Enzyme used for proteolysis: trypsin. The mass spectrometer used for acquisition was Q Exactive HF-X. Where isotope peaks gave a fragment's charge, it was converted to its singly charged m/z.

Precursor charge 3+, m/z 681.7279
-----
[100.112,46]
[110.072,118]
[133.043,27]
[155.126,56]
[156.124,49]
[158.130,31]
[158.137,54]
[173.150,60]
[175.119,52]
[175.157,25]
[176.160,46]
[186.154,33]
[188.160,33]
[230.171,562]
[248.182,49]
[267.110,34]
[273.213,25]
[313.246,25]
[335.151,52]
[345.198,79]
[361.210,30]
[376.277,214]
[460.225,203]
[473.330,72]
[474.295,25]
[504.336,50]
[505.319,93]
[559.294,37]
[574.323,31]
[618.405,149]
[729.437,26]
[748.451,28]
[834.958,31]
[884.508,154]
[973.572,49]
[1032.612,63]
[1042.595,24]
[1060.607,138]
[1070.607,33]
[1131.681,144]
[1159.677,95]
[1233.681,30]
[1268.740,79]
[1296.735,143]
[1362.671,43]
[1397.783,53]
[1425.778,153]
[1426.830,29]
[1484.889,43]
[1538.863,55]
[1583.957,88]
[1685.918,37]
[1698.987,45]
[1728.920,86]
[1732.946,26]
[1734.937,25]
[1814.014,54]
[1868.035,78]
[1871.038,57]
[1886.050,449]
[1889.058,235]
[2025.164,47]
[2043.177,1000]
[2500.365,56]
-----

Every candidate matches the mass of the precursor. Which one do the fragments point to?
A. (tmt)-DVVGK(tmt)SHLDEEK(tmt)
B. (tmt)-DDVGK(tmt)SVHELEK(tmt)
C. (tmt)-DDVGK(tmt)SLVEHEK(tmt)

Choose B, (tmt)-DDVGK(tmt)SVHELEK(tmt). b and y ions matched: 5 for A, 17 for B and 12 for C.

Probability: 99%
Ions assigned:
y1	376.277
y2	505.319
y3	618.405
y5	884.508
y7	1070.607
y9	1484.889
y10	1583.957
y11	1698.987
b1	345.198
b2	460.225
b3	559.294
b5	973.572
b6	1060.607
b7	1159.677
b8	1296.735
b9	1425.778
b10	1538.863
y4-H2O	729.437
b6-H2O	1042.595
a6	1032.612
a7	1131.681
a8	1268.740
a9	1397.783
precursor	2043.177
immonium H	110.072
whole tag	230.171